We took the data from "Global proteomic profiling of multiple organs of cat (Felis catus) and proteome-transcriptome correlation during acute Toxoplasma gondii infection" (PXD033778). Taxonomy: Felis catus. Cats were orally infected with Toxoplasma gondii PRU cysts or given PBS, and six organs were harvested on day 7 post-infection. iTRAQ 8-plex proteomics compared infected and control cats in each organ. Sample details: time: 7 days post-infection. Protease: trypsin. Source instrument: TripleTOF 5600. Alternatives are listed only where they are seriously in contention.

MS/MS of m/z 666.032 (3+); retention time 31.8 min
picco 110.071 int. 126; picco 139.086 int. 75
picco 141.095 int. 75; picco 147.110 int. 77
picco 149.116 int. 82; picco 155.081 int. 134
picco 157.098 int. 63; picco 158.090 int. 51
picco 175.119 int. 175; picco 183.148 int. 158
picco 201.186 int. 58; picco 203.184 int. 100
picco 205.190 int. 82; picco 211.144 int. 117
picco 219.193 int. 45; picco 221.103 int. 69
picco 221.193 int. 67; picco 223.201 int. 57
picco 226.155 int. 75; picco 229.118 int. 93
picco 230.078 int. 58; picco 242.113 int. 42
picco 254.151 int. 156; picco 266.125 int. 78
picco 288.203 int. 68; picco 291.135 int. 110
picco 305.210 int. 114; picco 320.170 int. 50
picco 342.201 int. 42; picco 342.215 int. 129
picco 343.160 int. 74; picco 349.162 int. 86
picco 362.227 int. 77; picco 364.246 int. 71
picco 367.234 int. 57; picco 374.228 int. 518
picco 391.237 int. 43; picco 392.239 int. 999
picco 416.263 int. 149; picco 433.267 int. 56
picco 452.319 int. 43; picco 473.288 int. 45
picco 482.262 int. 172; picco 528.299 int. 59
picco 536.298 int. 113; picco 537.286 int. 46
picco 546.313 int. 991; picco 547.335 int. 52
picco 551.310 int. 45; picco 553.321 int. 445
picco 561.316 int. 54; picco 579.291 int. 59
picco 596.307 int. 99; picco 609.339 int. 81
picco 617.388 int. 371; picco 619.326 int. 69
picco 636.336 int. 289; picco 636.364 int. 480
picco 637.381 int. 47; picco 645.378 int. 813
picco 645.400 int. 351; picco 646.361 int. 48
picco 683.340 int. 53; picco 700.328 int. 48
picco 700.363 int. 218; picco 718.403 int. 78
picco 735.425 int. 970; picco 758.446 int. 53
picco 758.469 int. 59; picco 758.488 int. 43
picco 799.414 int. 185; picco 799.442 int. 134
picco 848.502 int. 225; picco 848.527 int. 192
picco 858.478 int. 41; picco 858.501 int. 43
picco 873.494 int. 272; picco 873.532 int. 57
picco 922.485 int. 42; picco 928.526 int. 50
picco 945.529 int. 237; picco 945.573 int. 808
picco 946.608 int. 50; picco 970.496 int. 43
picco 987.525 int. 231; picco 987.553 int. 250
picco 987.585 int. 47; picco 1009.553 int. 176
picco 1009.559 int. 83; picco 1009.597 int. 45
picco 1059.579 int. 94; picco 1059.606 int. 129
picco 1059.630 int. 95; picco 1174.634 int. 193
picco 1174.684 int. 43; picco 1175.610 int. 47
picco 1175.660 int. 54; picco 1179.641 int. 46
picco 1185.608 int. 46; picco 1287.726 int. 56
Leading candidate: (itraq8)-SPGVIDNPLVM(ox)HQLR
Estimated probability: 99%
PTMs: an iTRAQ 8-plex tag on the N-terminus and oxidation on M11
Calculated mass: 1995.0878 Da
Bonds covered: 12 of 14
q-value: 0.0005
Annotated peaks: 110.071 (imm. H), 158.090 (y1-NH3), 175.119 (y1), 254.151 (internal PGV), 288.203 (y2), 305.210 (whole tag), 343.160 (internal IDN), 364.246 (a1), 367.234 (internal PGVI), 392.239 (b1), 416.263 (y3), 482.262 (internal PGVID), 528.299 (b3-H2O), 536.298 (y4-NH3), 546.313 (b3), 553.321 (y4), 596.307 (internal PGVIDN), 617.388 (a4), 645.378 (b4), 683.340 (y5-NH3), 700.363 (y5), 735.425 (y6-CH4SO), 758.469 (b5), 799.414 (y6), 873.494 (b6), 970.496 (b7-NH3), 987.553 (b7), 1009.559 (y8), 1059.606 (y9-CH4SO), 1174.634 (y10-CH4SO)